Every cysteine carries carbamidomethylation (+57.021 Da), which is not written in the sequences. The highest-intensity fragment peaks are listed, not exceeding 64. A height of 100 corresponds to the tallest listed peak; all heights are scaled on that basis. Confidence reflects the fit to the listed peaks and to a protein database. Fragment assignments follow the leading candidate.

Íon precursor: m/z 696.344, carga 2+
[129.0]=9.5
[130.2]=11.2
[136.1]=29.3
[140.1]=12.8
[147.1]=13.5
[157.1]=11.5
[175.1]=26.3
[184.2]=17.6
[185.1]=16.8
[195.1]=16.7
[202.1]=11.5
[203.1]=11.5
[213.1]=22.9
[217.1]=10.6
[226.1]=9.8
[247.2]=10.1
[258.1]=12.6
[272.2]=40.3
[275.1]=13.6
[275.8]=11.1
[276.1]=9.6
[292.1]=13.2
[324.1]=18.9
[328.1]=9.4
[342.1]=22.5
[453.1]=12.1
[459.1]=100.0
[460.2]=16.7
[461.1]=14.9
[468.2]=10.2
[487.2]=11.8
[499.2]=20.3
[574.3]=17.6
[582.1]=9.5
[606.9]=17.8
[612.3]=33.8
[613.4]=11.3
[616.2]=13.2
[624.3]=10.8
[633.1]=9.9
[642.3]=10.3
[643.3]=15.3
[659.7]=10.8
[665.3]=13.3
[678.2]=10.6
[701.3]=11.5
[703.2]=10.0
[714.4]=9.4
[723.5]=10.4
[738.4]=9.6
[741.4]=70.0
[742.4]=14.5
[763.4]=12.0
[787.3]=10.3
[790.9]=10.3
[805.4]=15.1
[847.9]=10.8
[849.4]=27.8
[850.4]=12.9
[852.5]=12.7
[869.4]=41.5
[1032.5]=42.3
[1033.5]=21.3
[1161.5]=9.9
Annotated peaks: 175.1 (y(1)) | 272.2 (y(2)) | 499.2 (y(4)) | 612.3 (y(5)) | 741.4 (y(6)) | 869.4 (y(7)) | 1032.5 (y(8)) | 1161.5 (y(9)) | 157.1 (y(1)-H2O) | 213.1 (b(2)-H2O) | 342.1 (b(3)-H2O) | 136.1 (imm(Y)) | 613.4 (y(5) iso1) | 742.4 (y(6) iso1) | 1033.5 (y(8) iso1)
Suggested sequence: ETEYQELNLPR 0.99
Elemental formula: C60H94N16O22
Calculated mass: 1390.6729 Da
Explained intensity: 37%
Cleavages seen: 8 of 10
Organism: Trichodesmium erythraeum
Measured neutral mass: 1390.673 Da

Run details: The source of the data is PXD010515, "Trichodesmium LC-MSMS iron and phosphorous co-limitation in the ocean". Species of origin: Trichodesmium erythraeum IMS101. Protease for the digest: trypsin. Acquired on Orbitrap Fusion. Low-resolution MS/MS; allow 0.5 m/z on fragment masses.